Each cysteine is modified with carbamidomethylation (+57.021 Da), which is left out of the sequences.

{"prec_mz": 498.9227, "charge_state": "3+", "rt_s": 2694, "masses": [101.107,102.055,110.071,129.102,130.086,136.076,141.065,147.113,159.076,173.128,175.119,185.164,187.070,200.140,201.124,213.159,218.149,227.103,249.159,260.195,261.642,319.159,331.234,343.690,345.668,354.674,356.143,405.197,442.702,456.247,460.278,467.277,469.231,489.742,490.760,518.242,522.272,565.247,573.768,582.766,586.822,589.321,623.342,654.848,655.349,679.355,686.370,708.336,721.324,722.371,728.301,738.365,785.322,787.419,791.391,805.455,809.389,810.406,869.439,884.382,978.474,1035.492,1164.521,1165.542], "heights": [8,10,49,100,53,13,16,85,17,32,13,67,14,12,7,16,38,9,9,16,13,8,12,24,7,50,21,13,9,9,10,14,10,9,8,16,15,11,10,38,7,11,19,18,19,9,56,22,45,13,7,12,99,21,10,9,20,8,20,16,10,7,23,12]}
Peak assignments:
- y1, 147.113
- y2, 218.149
- y3, 331.234
- y4, 460.278
- y5, 589.321
- y6, 686.370
- y6^2, 343.690
- y7, 787.419
- y11^2, 654.848
- b2, 187.070
- b6, 708.336
- b6^2, 354.674
- b7, 809.389
- b7^2, 405.197
- b9, 1035.492
- b9^2, 518.242
- b10, 1164.521
- b10^2, 582.766
- y1-H2O, 129.102
- y1-NH3, 130.086
- y2-H2O, 200.140
- y2-NH3, 201.124
- b6-H2O^2, 345.668
- b7-H2O, 791.391
- b10-H2O^2, 573.768
- a2, 159.076
- internal-PE, 227.103
- internal-PEE, 356.143
- internal-PEEI, 469.231
- imm K, 101.107
- imm E, 102.055
- imm H, 110.071
- y11^2 isotope, 655.349
First choice: ADHRLDTPEEIAK, 0.99
Modifications: none; Elemental formula: C63H103N19O23; Calculated monoisotopic mass: 1493.7474 Da; Precursor mass error: -0.8 ppm; Backbone bonds with an ion: 8 of 12; Precursor neutral mass: 1493.746 Da; Residues whose order the peaks leave open: A1-D2, H3-D6

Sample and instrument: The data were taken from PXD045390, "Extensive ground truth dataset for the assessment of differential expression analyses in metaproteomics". Proteins were digested with trypsin. Measured on Orbitrap Exploris 480 (HCD).